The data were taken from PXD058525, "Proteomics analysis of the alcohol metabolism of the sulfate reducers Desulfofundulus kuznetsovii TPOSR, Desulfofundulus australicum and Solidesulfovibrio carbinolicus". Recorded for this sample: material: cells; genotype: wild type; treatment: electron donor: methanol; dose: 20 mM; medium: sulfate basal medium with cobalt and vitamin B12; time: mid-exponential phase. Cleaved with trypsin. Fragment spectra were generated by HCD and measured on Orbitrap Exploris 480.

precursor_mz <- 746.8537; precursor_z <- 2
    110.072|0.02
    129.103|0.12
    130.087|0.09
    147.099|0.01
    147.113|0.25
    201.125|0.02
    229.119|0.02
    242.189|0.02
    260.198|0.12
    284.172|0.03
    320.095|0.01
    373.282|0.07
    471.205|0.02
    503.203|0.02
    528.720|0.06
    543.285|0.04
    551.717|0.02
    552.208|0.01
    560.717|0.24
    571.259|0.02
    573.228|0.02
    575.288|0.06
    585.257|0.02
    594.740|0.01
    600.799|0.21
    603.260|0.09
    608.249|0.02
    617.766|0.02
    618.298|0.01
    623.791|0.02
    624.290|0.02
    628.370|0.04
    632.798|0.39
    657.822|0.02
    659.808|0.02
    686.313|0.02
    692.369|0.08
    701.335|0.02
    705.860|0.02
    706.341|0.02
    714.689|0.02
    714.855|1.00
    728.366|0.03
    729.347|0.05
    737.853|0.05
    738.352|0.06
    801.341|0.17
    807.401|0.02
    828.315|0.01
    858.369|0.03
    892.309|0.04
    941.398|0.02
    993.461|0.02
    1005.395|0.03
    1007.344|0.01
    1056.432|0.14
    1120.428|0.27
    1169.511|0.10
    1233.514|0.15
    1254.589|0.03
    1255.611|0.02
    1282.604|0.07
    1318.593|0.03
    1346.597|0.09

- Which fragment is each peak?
  y1-H2O+ = 129.103 | y1-NH3+ = 130.087 | y1+ = 147.113 | a2+ = 201.125 | b2+ = 229.119 | y2-H2O+ = 242.189 | y2+ = 260.198 | DGM[Oxidation] internal = 320.095 | y3+ = 373.282 | b9++ = 503.203 | y10-CH4SO++ = 543.285 | b10-H2O++ = 551.717 | b10-NH3++ = 552.208 | b10++ = 560.717 | y10++ = 575.288 | y11-CH4SO++ = 600.799 | b11-H2O++ = 608.249 | y11-H2O++ = 623.791 | y11-NH3++ = 624.290 | y6-CH4SO+ = 628.370 | y11++ = 632.798 | b6+ = 686.313 | y6+ = 692.369 | parent-CH4SO++ = 714.855 | parent-H2O++ = 737.853 | parent-H2O++ M+1 = 738.352 | b7+ = 801.341 | y7+ = 807.401 | b8+ = 858.369 | b9-CH4SO+ = 941.398 | y9+ = 993.461 | b9+ = 1005.395 | b10-CH4SO+ = 1056.432 | b10+ = 1120.428 | b11-CH4SO+ = 1169.511 | b11+ = 1233.514 | b12-CH4SO+ = 1282.604 | a12+ = 1318.593 | b12+ = 1346.597

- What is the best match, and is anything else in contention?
  LDDRGEDGM[Oxidation]DLIK
How sure: 0.99
Could also be: n/a